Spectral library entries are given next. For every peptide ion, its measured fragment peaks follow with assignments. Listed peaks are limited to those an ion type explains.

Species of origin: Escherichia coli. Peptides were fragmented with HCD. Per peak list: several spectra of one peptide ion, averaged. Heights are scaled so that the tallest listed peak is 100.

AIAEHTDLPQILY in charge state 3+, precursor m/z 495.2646
```text
110.072: I = 18 "imm(H)"
136.076: I = 86 "imm(Y)"
157.133: I = 73 "a2"
182.081: I = 100 "y1"
185.128: I = 27 "b2"
295.165: I = 22 "y2"
522.266: I = 6 "b5"
623.314: I = 5 "b6"
738.341: I = 33 "b7"
823.430: I = 10 "a8"
833.415: I = 11 "b8-H2O"
851.425: I = 98 "b8"
1076.536: I = 35 "b10"
```
Probability: 99%

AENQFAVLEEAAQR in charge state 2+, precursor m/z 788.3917
```text
101.071: I = 7 "imm(Q)"
102.055: I = 12 "imm(E)"
120.081: I = 19 "imm(F)"
171.113: I = 7 "internal-AV"
173.092: I = 16 "a2"
175.119: I = 24 "y1"
201.087: I = 25 "b2"
215.139: I = 6 "internal-LE-CO"
226.082: I = 13 "internal-EN-H2O"
243.109: I = 39 "internal-NQ"
243.135: I = 7 "internal-LE"
244.092: I = 7 "internal-EN"
303.178: I = 9 "y2"
315.130: I = 15 "b3"
374.214: I = 10 "y3"
390.178: I = 11 "internal-NQF"
426.164: I = 8 "b4-NH3"
443.188: I = 18 "b4"
445.253: I = 19 "y4"
461.214: I = 9 "internal-NQFA"
562.267: I = 6 "a5"
572.249: I = 5 "b5-H2O"
573.233: I = 11 "b5-NH3"
574.298: I = 24 "y5"
590.255: I = 15 "b5"
661.296: I = 8 "b6"
703.336: I = 49 "y6"
743.338: I = 8 "b7-NH3"
760.367: I = 6 "b7"
779.394: I = 29 "prec-H2O++"
816.422: I = 98 "y7"
915.490: I = 68 "y8"
986.527: I = 100 "y9"
1133.595: I = 63 "y10"
```
Probability: 99%